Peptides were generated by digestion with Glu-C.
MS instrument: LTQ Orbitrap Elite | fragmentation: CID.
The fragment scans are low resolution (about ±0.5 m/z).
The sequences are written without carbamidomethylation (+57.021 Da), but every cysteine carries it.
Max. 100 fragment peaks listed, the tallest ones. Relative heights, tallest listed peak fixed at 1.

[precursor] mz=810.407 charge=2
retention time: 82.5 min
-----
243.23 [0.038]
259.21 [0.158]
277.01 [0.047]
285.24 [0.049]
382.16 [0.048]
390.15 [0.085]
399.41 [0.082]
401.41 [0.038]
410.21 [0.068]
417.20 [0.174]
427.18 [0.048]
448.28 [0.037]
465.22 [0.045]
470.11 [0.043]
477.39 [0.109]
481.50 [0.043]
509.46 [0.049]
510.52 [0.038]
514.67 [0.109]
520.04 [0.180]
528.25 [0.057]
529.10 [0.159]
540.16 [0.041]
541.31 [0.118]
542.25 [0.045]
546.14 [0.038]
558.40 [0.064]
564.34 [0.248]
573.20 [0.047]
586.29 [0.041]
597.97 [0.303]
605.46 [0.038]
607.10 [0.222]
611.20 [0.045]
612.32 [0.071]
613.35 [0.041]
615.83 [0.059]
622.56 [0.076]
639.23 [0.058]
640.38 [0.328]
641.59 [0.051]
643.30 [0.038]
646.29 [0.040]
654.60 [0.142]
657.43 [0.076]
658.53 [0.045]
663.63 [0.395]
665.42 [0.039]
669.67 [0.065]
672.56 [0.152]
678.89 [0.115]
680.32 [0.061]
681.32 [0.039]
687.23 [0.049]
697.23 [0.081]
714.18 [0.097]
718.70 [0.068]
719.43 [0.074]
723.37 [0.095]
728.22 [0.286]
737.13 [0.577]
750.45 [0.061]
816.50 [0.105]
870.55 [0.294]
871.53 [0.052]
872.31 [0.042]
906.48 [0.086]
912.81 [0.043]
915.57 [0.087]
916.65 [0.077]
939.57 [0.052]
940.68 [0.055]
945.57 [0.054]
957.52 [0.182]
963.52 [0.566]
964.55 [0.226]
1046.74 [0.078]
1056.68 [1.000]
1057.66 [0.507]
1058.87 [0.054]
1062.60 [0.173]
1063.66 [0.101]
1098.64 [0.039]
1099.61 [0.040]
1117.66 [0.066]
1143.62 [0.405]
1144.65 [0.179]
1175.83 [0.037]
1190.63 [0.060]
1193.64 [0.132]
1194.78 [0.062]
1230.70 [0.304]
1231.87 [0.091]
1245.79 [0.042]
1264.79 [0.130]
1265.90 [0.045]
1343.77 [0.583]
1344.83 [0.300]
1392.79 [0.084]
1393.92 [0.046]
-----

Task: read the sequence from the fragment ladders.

At charge 2+, a precursor m/z of 810.407 gives a neutral mass of 1618.799 Da.

From the C-terminus, the y series, with water plus one proton (19.018) as its origin:
y? 390.15: +371.13 = an unassigned stretch
y? 477.39: +87.24 = S
y? 564.34: +86.95 = S
y? 750.45: +186.11 = a gap consistent with W, or A + D, or E + G, or S + V
y? 906.48: +156.03 = R
y? 963.52: +57.04 = G
y? 1062.60: +99.08 = V
y? 1193.64: +131.04 = M
y? 1264.79: +71.15 = A
y? 1392.79: +128.00 = a gap consistent with K/Q, or A + G
From the final y ion to the whole peptide (MH+): 227.02 = a gap consistent with A + R, or K/Q + V, or L/I + N

b ladder as read from the N-terminus, with a proton (1.007) as the base:
b? 285.24: +284.23 = a gap consistent with F + H, or H + M(+15.99), or K/Q + R
b? 558.40: +273.16 = a gap consistent with C(+57.02) + L/I, or S + W
b? 657.43: +99.03 = V
b? 870.55: +213.12 = a gap consistent with G + R, or N + V
b? 957.52: +86.97 = S
b? 1056.68: +99.16 = V
b? 1143.62: +86.94 = S
b? 1230.70: +87.08 = S
b? 1343.77: +113.07 = L/I
Interval from the last b ion to the full peptide (MH+ less H2O): 258.03 = perhaps E + E

Between the cleavages of b 285.24 and y 1392.79, by the precursor mass: 57.22 = G
Between the cleavages of b 285.24 and y 1264.79, by the precursor mass: 70.78 = A

Sequence with mass gaps: <227.02>GAAMVGRSVSSL<258.03>. I and L are not distinguished.

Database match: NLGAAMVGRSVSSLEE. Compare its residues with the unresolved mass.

227.02 = NL (calculated 227.127)
258.03 = EE (calculated 258.085)
Whole peptide: calculated 1618.798 Da, measured 1618.799.

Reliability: confident, 99%
Ions assigned:
1056.68: b11
1343.77: b14
737.13: b15++
963.52: y9
1057.66: b11 isotope
1143.62: b12
640.38: b7-NH3
1230.70: b13
1344.83: b14 isotope
870.55: b9
564.34: y5
964.55: y9 isotope
957.52: b10
1144.65: b12 isotope
1062.60: y10
529.10: b11++
259.21: y2-H2O
672.56: b14++
1193.64: y11
1264.79: y12
541.31: b6-NH3
477.39: y4
1063.66: y10 isotope
1231.87: b13 isotope
906.48: y8
390.15: y3
1392.79: y14
657.43: b7
410.21: b5-NH3
558.40: b6
1194.78: y11 isotope
750.45: y7
945.57: y9-H2O
871.53: b9 isotope
939.57: b10-H2O
285.24: b3
1393.92: y14 isotope
1265.90: y12 isotope
542.25: b6-NH3 isotope